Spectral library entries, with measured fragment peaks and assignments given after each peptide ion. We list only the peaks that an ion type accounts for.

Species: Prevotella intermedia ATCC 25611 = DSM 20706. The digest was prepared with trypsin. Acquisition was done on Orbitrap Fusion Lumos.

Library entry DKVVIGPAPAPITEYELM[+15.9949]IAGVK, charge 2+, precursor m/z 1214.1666
129.102	43	y1-18
136.076	12	Imm-Y
147.113	24	y1
169.097	24	internal-PA
199.144	24	internal-VV
226.119	38	b2-18
244.129	59	b2
303.203	27	y3
315.205	16	a3
325.188	72	b3-18
326.172	18	b3-17
339.203	14	internal-IGPA
343.198	88	b3
374.240	28	y4
414.272	38	a4
425.241	12	b4-17
440.323	13	internal-KVVI
442.267	100	b4
487.324	24	y5
527.356	28	a5
555.351	46	b5
570.362	19	y6-64
612.372	24	b6
683.445	15	y7-64
733.342	18	internal-PITEYE
780.462	24	b8
812.491	12	y8-64
948.551	14	b10
1039.552	17	y9
1205.636	15	y11-64
1269.644	18	y11
1415.778	44	y13-64
1479.776	31	y13
1583.867	55	y15-64
1647.866	36	y15
1751.959	28	y17-64
1752.958	35	y17-64 iso1
1808.982	46	y18-64
1815.954	20	y17
1872.975	27	y18
1922.059	16	y19-64
Est. probability: 99%

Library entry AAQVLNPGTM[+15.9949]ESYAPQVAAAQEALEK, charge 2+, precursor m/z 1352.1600
143.081	6	b2
147.112	5	y1
200.103	9	internal-AQ
226.118	11	internal-PQ
228.134	11	internal-QV
258.144	6	y2-18
271.140	63	b3
276.155	8	y2
299.171	12	internal-AQV
325.187	11	internal-LNP
342.213	9	a4
370.208	41	b4
389.239	9	y3
396.224	9	internal-APQV
403.164	10	internal-PGTM[+15.9949]
455.297	8	a5
460.276	13	y4
467.263	10	internal-PQVAA
483.292	14	b5
532.208	19	internal-PGTM[+15.9949]E
538.298	5	internal-PQVAAA
580.307	6	b6-17
589.320	11	y5
597.335	6	b6
619.239	6	internal-PGTM[+15.9949]ES
700.357	6	y6-17
717.377	13	y6
788.413	18	y7
859.451	26	y8
930.489	32	y9
1022.005	6	y20-64^2
1029.558	11	y10
1054.001	13	y20^2
1237.641	6	y12-17
1254.668	100	y12
1325.703	25	y13
1488.767	11	y14
1575.797	13	y15
1704.836	5	y16
Est. probability: 90%

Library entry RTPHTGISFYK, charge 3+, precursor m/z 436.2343
110.071	49	Imm-H
120.080	50	Imm-F
129.102	90	y1-18
130.086	61	y1-17
136.075	100	Imm-Y
147.112	65	y1
159.076	7	internal-TG
171.112	9	internal-GI
235.107	9	internal-SF
240.134	8	internal-GIS-18
246.637	26	b4^2
258.144	10	internal-GIS
258.156	16	b2
297.161	13	b5^2
310.176	27	y2
316.666	27	b6-18^2
325.672	34	b6^2
373.209	9	b7-18^2
382.214	12	b7^2
416.725	65	b8-18^2
425.730	18	b8^2
430.231	15	precursor-18^3
430.566	16	precursor-18^3 iso1
464.273	12	a4
492.268	26	b4
544.277	12	y4
714.381	11	y6
815.430	7	y7
832.444	10	b8-18
Est. probability: 99%